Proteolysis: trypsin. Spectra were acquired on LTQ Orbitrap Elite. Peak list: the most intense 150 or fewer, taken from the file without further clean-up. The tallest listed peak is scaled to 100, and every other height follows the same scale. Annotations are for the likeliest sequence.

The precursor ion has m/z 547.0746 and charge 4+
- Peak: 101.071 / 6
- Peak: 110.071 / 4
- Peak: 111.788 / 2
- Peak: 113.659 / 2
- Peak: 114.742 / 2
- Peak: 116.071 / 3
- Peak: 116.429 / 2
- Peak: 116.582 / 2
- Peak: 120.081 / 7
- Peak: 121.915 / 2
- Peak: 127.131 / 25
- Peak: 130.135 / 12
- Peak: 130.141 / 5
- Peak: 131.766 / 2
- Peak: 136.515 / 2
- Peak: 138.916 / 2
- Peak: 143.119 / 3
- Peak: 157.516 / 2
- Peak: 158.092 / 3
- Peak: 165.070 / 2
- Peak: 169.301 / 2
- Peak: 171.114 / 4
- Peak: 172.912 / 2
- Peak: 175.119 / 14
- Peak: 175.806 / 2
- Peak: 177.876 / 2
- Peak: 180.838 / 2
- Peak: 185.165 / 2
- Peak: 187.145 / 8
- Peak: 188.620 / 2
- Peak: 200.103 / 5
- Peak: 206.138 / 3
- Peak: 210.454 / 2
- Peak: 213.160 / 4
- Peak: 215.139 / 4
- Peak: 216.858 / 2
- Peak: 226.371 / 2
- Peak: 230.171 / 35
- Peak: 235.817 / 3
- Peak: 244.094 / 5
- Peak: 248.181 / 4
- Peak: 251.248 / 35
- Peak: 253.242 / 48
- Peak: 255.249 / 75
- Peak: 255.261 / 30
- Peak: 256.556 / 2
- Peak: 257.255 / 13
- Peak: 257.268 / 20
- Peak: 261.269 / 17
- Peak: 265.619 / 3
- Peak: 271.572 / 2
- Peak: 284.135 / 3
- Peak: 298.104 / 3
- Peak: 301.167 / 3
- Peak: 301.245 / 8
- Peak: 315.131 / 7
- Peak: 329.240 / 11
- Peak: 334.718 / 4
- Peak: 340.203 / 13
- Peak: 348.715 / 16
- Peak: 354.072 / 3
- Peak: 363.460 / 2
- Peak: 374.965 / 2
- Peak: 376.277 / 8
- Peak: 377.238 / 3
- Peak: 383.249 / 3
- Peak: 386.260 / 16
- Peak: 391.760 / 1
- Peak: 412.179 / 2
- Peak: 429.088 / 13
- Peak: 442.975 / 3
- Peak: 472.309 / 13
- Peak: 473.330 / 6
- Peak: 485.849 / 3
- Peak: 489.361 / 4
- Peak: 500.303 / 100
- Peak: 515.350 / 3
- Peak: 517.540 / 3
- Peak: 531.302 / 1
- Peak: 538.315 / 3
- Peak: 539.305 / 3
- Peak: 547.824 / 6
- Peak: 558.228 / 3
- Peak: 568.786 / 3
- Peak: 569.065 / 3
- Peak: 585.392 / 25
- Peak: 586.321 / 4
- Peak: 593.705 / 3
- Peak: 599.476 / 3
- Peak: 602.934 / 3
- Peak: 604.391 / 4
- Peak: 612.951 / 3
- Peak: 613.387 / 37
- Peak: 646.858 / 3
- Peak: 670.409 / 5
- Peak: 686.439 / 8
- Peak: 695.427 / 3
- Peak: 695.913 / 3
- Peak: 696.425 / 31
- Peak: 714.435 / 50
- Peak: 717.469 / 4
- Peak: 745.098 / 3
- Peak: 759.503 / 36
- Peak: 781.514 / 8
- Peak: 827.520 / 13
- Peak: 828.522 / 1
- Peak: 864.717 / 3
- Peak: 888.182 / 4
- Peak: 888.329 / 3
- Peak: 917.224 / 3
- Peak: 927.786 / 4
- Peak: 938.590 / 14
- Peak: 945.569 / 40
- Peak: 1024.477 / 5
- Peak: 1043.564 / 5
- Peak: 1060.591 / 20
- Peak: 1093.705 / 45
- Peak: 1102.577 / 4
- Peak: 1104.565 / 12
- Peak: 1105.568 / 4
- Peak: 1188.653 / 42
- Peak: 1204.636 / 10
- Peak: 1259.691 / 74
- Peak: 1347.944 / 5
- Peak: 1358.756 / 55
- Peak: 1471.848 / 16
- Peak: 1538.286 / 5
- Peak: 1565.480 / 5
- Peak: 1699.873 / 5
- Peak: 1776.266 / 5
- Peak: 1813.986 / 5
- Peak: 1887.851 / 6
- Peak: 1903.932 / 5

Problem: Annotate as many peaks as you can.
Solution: 175.119 y1 +R | 759.503 y4 +NLK(+229.16) | 945.569 y6 +AD | 1060.591 y7 +D | 1188.653 y8 +Q | 1259.691 y9 +A | 1358.756 y10 +V | 1471.848 y11 +I | 329.240 b1 +(+229.16)-V | 386.260 b2 +G | 500.303 b3 +N | 613.387 b4 +L | 714.435 b5 +T | 827.520 b6 +I | 158.092 y1-17 | 515.350 y2-17 | 1043.564 y7-17 | 586.321 y8-17^2+ | 696.425 b5-18 | 301.245 a1 | 472.309 a3 | 585.392 a4 | 686.439 a5 | 143.119 internal VA-28 | 171.114 internal VA | 185.165 internal IV-28 | 187.145 internal LT-28 | 200.103 internal AQ | 213.160 internal IV | 215.139 internal LT | 244.094 internal QD | 315.131 internal AQD | 101.071 Q immonium | 230.171 tag ion | 127.131 tag reporter | 130.135 tag reporter | 130.141 tag reporter | 828.522 b6 13C

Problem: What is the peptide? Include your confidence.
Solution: (+229.16)-VGNLTIVAQDADNLK(+229.16)R (confidence 99%)

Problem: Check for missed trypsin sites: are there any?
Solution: Cleavage did not occur after K15; the total is 1.

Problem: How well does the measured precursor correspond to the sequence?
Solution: Taking 547.0731 as the calculated m/z, the error equals +2.8 ppm.

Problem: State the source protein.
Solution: Aspartate aminotransferase (A0A3Q2CYL9), residues 302 to 317; number of other genes with the same peptide: 1.

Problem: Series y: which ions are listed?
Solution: y1, y4, y6, y7, y8, y9, y10 and y11.